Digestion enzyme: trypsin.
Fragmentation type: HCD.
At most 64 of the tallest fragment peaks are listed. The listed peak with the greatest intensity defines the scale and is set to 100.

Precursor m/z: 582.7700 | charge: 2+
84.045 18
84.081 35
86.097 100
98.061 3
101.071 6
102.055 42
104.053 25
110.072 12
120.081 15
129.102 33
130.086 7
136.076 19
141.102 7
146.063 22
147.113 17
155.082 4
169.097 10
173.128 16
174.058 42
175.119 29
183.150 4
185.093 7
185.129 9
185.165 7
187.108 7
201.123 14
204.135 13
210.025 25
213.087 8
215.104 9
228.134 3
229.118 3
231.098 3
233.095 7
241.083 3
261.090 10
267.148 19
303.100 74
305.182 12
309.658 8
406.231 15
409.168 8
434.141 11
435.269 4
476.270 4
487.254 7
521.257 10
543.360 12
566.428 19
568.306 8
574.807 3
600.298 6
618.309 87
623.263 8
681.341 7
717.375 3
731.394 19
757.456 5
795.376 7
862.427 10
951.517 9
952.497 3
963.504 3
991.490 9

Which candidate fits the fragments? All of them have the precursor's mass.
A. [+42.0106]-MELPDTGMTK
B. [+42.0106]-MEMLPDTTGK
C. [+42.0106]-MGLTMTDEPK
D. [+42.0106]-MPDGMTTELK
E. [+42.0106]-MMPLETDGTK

Option B, [+42.0106]-MEMLPDTTGK. A count of matched b and y ions gives 5 for A, 12 for B, 3 for C, 3 for D and 5 for E.

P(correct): 99%
Peak identities: 84.045 imm. E-H2O | 84.081 imm. K-NH3 | 86.097 imm. L/I | 102.055 imm. E | 104.053 imm. M | 129.102 y1-H2O | 130.086 y1-NH3 | 146.063 a1 | 147.113 y1 | 174.058 b1 | 185.093 internal-PD-CO | 187.108 y2-NH3 | 204.135 y2 | 213.087 internal-PD | 233.095 internal-EM-CO | 261.090 internal-EM | 303.100 b2 | 305.182 y3 | 309.658 y6 2+ | 406.231 y4 | 434.141 b3 | 521.257 y5 | 600.298 y6-H2O | 618.309 y6 | 731.394 y7 | 862.427 y8